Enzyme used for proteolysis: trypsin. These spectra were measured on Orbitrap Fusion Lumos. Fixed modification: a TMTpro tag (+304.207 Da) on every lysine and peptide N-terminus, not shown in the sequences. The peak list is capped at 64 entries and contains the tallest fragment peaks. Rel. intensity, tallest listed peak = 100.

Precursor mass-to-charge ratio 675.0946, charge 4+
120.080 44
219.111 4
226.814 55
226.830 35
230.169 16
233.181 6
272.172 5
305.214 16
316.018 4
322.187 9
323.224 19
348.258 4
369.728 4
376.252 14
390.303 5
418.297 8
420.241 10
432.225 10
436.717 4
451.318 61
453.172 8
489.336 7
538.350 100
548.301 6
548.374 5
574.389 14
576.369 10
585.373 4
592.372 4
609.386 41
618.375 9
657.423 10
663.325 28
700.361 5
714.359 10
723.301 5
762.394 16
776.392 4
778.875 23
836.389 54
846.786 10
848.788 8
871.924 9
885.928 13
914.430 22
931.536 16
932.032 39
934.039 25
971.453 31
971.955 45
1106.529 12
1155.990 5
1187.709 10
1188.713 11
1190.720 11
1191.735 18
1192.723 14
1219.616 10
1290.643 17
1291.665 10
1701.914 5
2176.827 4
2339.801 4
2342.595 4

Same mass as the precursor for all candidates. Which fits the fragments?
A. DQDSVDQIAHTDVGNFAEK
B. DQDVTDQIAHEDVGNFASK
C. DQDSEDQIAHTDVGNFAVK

B (DQDVTDQIAHEDVGNFASK). Tally of matched b and y ions: 4 for A, 16 for B and 4 for C.

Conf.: high, 99%
Interpreted peaks:
| m/z | ion |
|---|---|
| 451.32 | y(1) |
| 538.35 | y(2) |
| 609.39 | y(3) |
| 420.24 | b(1) |
| 548.30 | b(2) |
| 663.33 | b(3) |
| 762.39 | b(4) |
| 1106.53 | b(7) |
| 1219.62 | b(8) |
| 1290.64 | b(9) |
| 714.36 | b(10)(2+) |
| 778.88 | b(11)(2+) |
| 836.39 | b(12)(2+) |
| 885.93 | b(13)(2+) |
| 914.43 | b(14)(2+) |
| 971.45 | b(15)(2+) |
| 369.73 | y(4)-H2O(2+) |
| 219.11 | int FA |
| 322.19 | int IAH |
| 453.17 | int AHED |
| 120.08 | imm F |
| 305.21 | intact tag |
| 971.96 | b(15)(2+) M+1 |